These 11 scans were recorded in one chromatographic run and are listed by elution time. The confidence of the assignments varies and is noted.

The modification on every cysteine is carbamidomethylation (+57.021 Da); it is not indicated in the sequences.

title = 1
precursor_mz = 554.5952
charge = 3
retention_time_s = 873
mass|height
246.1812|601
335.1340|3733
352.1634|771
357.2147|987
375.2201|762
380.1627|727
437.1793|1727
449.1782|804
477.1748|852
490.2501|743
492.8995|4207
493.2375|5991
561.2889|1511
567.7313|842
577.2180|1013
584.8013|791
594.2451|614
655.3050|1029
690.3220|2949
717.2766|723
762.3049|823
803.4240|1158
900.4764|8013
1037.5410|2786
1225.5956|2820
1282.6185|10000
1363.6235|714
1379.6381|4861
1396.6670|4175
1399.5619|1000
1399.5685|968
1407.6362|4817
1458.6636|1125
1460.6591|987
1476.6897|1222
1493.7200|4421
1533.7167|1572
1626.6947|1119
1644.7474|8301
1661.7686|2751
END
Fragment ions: {"y2": 246.1812, "y3": 375.2201, "y4": 490.2501, "y5": 561.2889, "y7": 803.4240, "y8": 900.4764, "y9": 1037.5410, "y10 2+": 584.8013, "y11": 1225.5956, "y12": 1282.6185, "y13": 1396.6670, "y14": 1493.7200, "b4": 380.1627, "b5": 437.1793, "b8": 762.3049, "y3-H2O": 357.2147, "y13-NH3": 1379.6381, "y13-NH3 2+": 690.3220, "y14-NH3": 1476.6897, "y15-NH3": 1533.7167, "b6-NH3": 477.1748, "b14-NH3": 1399.5685, "a4": 352.1634, "p": 1661.7686, "int(PNGGMH)": 594.2451, "int(PNKADE)": 655.3050}
First choice: [Glu->pyro-Glu]-EGPNGGMHPNKADEVK
Probability: 70%

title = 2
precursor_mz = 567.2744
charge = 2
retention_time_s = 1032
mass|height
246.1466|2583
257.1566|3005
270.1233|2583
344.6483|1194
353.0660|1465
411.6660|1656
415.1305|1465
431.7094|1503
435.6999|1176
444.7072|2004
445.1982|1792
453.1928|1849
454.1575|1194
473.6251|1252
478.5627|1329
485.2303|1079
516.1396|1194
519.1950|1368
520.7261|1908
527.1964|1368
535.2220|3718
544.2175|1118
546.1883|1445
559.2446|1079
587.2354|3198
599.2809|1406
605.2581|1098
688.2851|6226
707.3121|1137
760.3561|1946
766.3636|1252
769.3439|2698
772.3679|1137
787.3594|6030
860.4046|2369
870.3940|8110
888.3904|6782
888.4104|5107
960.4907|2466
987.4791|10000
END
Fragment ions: {"y2": 246.1466, "b5": 587.2354, "b6": 688.2851, "b6 2+": 344.6483, "b7": 787.3594, "b8": 888.4104, "b8 2+": 444.7072, "b9": 987.4791, "b7-H2O": 769.3439, "b8-H2O": 870.3940, "b8-H2O 2+": 435.6999, "b9-H2O 2+": 485.2303, "a5": 559.2446}
First choice: ERDGETVTVQ
Probability: 98%

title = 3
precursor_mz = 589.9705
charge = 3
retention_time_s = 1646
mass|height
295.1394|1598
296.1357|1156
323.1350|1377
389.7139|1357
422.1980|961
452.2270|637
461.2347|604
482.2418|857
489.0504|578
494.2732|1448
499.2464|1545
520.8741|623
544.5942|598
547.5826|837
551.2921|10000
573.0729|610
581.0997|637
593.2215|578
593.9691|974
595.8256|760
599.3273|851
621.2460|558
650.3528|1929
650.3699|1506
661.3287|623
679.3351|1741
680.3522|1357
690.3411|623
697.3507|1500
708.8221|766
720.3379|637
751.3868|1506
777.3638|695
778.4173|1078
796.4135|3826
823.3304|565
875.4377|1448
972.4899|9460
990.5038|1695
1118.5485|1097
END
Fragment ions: no ion series assigned
First choice: not identified

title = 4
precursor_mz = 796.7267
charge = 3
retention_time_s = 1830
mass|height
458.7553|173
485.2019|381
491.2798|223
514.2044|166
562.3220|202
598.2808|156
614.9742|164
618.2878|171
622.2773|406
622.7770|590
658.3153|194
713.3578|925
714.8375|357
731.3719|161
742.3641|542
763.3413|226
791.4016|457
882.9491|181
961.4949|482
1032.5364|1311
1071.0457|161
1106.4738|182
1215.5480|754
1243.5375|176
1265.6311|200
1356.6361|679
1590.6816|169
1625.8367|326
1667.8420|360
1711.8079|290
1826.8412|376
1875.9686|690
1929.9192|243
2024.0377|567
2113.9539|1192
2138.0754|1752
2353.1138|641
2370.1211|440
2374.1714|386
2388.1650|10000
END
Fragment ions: {"y4": 491.2798, "y5": 562.3220, "y9": 961.4949, "y10": 1032.5364, "y16": 1625.8367, "y18": 1875.9686, "y20": 2138.0754, "y20 3+": 713.3578, "b6": 763.3413, "b10": 1106.4738, "b11": 1243.5375, "b11 2+": 622.2773, "b12": 1356.6361, "b16": 1711.8079, "b17": 1826.8412, "b20": 2113.9539, "y12-NH3": 1265.6311, "a11": 1215.5480, "p": 2388.1650, "b11 2+ 13C": 622.7770}
First choice: YSN[Deamidated]FLHGQSAHIAQGVDATDKK
Probability: 90%

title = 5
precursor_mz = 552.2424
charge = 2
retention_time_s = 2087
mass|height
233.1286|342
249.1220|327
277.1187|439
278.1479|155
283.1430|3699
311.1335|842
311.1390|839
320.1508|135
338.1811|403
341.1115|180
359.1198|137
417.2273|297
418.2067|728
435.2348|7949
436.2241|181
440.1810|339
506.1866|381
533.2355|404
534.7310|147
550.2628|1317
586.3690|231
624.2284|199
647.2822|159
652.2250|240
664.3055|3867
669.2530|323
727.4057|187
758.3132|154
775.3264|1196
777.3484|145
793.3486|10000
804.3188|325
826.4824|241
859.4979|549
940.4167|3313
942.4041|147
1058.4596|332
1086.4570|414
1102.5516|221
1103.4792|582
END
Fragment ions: {"y2": 338.1811, "y3": 435.2348, "y4": 550.2628, "y5": 664.3055, "y6": 793.3486, "y7": 940.4167, "b2": 311.1390, "b3": 440.1810, "b5": 669.2530, "y3-H2O": 417.2273, "y3-NH3": 418.2067, "y4-NH3": 533.2355, "y5-NH3": 647.2822, "b5-NH3": 652.2250, "a2": 283.1430, "p": 1103.4792, "int(FE-CO)": 249.1220, "int(FE)": 277.1187, "int(END-H2O)": 341.1115, "int(END)": 359.1198, "int(FEND)": 506.1866}
First choice: YFENDPYR
Probability: 99%

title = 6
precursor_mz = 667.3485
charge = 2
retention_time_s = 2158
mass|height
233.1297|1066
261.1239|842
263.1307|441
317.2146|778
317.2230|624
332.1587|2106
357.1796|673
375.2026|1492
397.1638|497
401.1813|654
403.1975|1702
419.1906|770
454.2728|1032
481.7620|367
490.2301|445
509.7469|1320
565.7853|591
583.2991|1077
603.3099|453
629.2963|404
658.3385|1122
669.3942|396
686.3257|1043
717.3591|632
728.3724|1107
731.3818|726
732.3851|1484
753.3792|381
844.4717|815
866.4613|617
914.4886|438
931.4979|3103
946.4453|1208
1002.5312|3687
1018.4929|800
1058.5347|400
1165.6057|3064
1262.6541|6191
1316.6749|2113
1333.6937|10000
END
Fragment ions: {"y3": 317.2146, "y4": 454.2728, "y6": 731.3818, "y7": 844.4717, "y8": 931.4979, "y9": 1002.5312, "y10": 1165.6057, "y10 2+": 583.2991, "y11": 1262.6541, "b3": 332.1587, "b4": 403.1975, "b5": 490.2301, "b6": 603.3099, "b7": 717.3591, "b10 2+": 565.7853, "y8-NH3": 914.4886, "a4": 375.2026, "p-H2O 2+": 658.3385, "p": 1333.6937, "int(PY-CO)": 233.1297, "int(PY)": 261.1239, "int(PYAS)": 419.1906}
First choice: APYASINYHIGK
Probability: 50%
Alternatives: APYASLNYHIGK (50%)

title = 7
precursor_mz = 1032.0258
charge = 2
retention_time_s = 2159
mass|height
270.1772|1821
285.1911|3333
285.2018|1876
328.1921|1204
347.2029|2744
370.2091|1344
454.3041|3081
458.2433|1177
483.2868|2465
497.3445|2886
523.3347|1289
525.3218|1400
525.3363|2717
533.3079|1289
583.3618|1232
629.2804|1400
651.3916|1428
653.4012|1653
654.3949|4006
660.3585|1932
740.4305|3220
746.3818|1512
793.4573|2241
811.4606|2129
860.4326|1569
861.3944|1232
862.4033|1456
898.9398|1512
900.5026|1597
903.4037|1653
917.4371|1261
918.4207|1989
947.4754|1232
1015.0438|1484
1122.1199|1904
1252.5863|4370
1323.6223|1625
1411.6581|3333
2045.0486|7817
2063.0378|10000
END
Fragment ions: {"y3": 347.2029, "y5": 533.3079, "y8": 746.3818, "y9": 860.4326, "y10": 917.4371, "y13": 1252.5863, "y14": 1323.6223, "b3": 270.1772, "b5": 454.3041, "b6": 525.3363, "b8": 653.4012, "b9": 740.4305, "b10": 811.4606, "b10-H2O": 793.4573, "a6": 497.3445, "p": 2063.0378}
First choice: GLVIAAGASATSFGNSGS[Dehydrated]VSATR
Probability: 35%
Alternatives: GLVIAAGASATSFGNS[Dehydrated]GSVSATR (35%); GLVIAAGASATSFGNSGSVS[Dehydrated]ATR (10%)

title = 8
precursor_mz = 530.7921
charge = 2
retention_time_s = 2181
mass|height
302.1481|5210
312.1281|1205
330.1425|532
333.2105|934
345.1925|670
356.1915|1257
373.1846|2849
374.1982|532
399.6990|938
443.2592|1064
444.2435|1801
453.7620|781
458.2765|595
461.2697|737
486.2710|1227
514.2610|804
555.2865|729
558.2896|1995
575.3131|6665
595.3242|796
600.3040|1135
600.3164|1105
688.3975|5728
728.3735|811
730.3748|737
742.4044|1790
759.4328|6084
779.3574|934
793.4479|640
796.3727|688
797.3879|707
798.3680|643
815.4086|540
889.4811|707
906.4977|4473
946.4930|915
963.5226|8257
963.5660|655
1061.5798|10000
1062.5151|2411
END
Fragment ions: {"y3": 333.2105, "y4": 461.2697, "y5": 575.3131, "y6": 688.3975, "y7": 759.4328, "y8": 906.4977, "y8 2+": 453.7620, "y9": 963.5226, "b3": 302.1481, "b4": 373.1846, "b5": 486.2710, "b6": 600.3164, "b7": 728.3735, "b8": 815.4086, "y4-H2O": 443.2592, "y4-NH3": 444.2435, "y5-NH3": 558.2896, "y7-NH3": 742.4044, "y8-NH3": 889.4811, "y9-NH3": 946.4930, "b8-H2O": 797.3879, "b8-NH3": 798.3680, "a4": 345.1925, "a5": 458.2765, "int(NQS-H2O)": 312.1281, "int(NQS)": 330.1425, "int(LNQ)": 356.1915}
First choice: PGFALNQSVK
Probability: 99%

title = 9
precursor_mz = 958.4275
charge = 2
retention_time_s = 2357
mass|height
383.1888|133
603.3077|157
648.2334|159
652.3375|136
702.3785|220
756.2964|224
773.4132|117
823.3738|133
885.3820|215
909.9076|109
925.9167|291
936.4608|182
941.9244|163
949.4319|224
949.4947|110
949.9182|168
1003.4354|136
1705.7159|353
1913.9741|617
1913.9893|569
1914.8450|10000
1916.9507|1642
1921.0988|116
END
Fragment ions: {"y7": 823.3738, "y8": 936.4608, "y15": 1705.7159, "y16 2+": 909.9076, "b4": 383.1888, "b7": 756.2964, "b16 2+": 885.3820, "p-H2O 2+": 949.4319, "p-NH3 2+": 949.9182}
First choice: PIGDEEDSHLGDFIEDK
Probability: 90%

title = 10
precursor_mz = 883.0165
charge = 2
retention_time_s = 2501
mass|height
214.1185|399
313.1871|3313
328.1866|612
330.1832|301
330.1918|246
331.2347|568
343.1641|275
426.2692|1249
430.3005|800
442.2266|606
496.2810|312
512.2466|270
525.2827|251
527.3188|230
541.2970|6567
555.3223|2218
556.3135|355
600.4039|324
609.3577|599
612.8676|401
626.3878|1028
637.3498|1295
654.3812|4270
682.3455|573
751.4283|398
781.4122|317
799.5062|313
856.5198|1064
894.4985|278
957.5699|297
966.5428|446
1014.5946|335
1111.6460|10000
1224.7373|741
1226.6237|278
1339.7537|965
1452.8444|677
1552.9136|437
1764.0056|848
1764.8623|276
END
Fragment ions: {"y3": 331.2347, "y4": 430.3005, "y6": 600.4039, "y8": 799.5062, "y9": 856.5198, "y10": 957.5699, "y11": 1014.5946, "y12": 1111.6460, "y13": 1224.7373, "y13 2+": 612.8676, "y14": 1339.7537, "y15": 1452.8444, "b2": 214.1185, "b3": 313.1871, "b4": 426.2692, "b5": 541.2970, "b6": 654.3812, "b7": 751.4283, "b6-NH3": 637.3498, "a6": 626.3878, "int(VID)": 328.1866, "int(PGTGQA)": 512.2466}
First choice: NVVIDLPGTGQAAVVLAK
Probability: 99%

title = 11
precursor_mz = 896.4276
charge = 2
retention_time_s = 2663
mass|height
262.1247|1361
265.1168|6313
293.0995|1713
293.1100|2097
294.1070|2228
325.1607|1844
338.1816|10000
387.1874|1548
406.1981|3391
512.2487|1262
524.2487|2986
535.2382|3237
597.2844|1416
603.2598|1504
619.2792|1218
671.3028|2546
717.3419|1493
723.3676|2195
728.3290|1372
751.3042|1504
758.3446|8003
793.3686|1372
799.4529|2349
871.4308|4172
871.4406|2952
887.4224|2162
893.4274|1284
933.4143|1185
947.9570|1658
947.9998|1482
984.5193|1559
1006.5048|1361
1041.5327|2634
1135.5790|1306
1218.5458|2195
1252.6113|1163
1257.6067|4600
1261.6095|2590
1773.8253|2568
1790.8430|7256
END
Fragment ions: {"y2": 338.1816, "y4": 524.2487, "y5": 671.3028, "y6": 758.3446, "y7": 871.4308, "y8": 984.5193, "y9": 1041.5327, "y11": 1257.6067, "b2": 293.1100, "b3": 406.1981, "b4": 535.2382, "b6": 751.3042, "a2": 265.1168, "p-H2O 2+": 887.4224, "int(TN[Deamidated]GL)": 387.1874}
First choice: YELETN[Deamidated]GLLSFADYR
Probability: 98%

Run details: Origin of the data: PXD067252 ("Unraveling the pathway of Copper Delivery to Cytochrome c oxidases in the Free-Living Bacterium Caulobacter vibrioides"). The sample was obtained from Caulobacter vibrioides NA1000. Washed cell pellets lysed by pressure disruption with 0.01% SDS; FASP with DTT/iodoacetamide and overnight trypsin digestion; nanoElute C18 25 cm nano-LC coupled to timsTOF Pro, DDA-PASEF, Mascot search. The sample: strain: NA1000; material: whole cells. Peptides were generated by digestion with trypsin. The peptides were measured on timsTOF Pro.